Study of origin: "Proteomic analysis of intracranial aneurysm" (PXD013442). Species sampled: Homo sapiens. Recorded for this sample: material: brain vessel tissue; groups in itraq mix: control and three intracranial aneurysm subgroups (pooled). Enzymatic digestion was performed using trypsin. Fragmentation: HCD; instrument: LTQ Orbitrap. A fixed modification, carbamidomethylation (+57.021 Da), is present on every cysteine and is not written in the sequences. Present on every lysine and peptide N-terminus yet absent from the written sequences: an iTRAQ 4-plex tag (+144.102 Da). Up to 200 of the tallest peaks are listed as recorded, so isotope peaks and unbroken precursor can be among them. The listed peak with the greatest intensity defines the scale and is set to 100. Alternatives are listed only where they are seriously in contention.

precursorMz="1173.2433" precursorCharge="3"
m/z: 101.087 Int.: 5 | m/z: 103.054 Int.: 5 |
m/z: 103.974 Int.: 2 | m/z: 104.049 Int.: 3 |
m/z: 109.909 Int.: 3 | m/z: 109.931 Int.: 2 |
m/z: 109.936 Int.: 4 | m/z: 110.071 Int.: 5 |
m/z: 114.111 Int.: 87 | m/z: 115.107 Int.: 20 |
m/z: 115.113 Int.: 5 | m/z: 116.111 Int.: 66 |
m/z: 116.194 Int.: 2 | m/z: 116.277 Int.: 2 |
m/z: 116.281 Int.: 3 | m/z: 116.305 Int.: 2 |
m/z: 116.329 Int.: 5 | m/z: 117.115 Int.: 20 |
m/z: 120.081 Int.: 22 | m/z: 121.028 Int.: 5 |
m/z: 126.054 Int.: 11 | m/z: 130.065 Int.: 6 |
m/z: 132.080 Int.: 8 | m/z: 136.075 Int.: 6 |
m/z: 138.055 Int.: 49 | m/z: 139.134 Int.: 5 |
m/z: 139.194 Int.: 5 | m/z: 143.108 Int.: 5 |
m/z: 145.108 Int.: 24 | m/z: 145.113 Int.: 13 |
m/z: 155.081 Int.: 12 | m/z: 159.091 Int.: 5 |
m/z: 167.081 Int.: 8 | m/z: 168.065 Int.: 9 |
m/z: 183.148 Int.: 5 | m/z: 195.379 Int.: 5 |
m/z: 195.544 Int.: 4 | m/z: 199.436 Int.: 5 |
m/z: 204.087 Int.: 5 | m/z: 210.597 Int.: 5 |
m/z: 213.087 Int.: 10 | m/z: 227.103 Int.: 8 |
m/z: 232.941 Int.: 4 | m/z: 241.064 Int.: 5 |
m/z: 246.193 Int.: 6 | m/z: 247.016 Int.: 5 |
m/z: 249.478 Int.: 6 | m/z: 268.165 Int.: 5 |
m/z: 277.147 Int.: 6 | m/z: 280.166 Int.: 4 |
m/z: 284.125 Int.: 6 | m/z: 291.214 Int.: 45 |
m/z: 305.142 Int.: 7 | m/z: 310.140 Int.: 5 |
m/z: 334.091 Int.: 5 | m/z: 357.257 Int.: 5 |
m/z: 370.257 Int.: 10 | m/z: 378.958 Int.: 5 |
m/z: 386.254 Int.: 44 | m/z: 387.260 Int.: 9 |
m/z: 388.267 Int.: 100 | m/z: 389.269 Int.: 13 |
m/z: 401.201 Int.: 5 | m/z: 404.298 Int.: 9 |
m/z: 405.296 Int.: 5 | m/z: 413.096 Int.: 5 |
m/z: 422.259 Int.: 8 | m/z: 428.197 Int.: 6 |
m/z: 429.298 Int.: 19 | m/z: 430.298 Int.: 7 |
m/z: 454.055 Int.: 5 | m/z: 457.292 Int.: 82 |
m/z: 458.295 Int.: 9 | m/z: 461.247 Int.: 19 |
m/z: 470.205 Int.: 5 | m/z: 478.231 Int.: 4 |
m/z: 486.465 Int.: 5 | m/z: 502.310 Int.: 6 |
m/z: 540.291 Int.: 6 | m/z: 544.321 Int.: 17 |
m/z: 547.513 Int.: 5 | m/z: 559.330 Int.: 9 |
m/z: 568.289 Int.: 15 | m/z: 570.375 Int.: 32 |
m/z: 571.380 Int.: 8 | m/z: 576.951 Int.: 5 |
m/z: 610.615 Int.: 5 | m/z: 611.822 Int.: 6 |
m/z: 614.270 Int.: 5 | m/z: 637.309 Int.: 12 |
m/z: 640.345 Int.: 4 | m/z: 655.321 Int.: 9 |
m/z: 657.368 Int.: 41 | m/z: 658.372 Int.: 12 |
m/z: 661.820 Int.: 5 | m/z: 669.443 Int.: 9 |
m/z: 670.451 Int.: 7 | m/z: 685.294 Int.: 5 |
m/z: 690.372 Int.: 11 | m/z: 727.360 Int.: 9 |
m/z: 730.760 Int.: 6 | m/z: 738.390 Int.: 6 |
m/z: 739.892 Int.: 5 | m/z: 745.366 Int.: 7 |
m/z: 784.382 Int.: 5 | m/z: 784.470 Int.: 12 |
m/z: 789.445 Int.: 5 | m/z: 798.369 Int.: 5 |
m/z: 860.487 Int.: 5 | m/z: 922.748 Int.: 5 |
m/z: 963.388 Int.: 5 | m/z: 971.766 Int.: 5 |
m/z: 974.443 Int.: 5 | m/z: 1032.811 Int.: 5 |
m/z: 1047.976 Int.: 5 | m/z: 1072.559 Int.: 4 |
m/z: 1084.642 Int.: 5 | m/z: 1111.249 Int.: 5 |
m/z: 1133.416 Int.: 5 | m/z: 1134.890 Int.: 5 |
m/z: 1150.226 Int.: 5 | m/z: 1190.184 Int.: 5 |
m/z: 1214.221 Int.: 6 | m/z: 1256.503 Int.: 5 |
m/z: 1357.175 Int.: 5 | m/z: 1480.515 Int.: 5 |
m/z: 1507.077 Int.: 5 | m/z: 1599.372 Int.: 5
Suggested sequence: ALGALVDSCAPGLCPDWDSWDASKPVTNAR (prob. 90%)
Elemental formula: C147[13C]6H237N41[15N]2O48S2; Precursor error: +2.0 ppm; Bond coverage: 9 of 29; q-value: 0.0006; Residues whose order the peaks leave open: A1-G3, S8-D18, S19-D21, A22-K24, P25-V26, T27-R30
Interpreted peaks:
m/z 114.111: reporter ion
m/z 457.292: b4
m/z 116.111: reporter ion
m/z 386.254: b3
m/z 657.368: y6
m/z 570.375: b5
m/z 117.115: reporter ion
m/z 115.107: reporter ion
m/z 429.298: a4
m/z 461.247: y4
m/z 544.321: y9^2+
m/z 784.470: b7
m/z 658.372: y6 13C
m/z 458.295: b4 13C
m/z 387.260: b3 13C
m/z 669.443: b6
m/z 571.380: b5 13C
m/z 430.298: a4 13C
m/z 670.451: b6 13C
m/z 428.197: internal PGLC
m/z 738.390: y12^2+
m/z 115.113: reporter ion
m/z 268.165: internal PGL
m/z 159.091: imm. W
m/z 640.345: y6-NH3